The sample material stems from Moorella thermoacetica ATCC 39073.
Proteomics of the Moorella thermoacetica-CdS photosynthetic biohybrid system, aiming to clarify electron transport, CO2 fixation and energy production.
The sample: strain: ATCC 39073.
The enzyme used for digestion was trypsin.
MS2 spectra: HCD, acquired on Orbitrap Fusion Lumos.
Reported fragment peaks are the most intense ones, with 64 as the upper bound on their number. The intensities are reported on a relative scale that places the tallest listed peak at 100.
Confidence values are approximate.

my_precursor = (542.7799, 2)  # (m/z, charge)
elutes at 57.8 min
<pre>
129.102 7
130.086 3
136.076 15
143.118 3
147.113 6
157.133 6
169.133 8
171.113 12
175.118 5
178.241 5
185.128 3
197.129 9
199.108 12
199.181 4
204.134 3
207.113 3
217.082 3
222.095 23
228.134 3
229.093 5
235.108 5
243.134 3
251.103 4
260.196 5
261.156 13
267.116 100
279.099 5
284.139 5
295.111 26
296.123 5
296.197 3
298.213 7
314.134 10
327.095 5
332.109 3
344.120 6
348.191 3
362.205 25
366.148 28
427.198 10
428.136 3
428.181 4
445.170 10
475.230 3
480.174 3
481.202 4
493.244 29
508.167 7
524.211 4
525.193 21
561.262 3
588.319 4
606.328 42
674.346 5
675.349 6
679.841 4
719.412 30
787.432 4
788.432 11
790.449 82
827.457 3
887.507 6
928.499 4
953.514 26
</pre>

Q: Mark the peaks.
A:
  129.10 y1-H2O
  130.09 y1-NH3
  136.08 imm. Y
  147.11 y1
  157.13 internal-AI-CO
  185.13 internal-AI
  204.13 y2
  207.11 internal-YA-CO
  235.11 internal-YA
  261.16 y3
  267.12 a2
  295.11 b2
  298.21 internal-AII
  348.19 internal-YAI
  362.21 y4
  366.15 b3
  475.23 y5-H2O
  493.24 y5
  588.32 y6-H2O
  606.33 y6
  719.41 y7
  790.45 y8
  953.51 y9

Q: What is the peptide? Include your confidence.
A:
  MYAIIMTGGK 99%

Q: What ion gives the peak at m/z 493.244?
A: The identity of the m/z 493.244 peak is y5: the last 5 residues (MTGGK), charge 1+.

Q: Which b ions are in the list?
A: b2 and b3.

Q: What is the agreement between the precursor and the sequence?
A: Referenced to the computed m/z of 542.7801, the error is -0.4 ppm.

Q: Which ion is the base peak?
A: For m/z 267.116, the assignment is a2: the first 2 residues (MY), charge 1+, minus CO.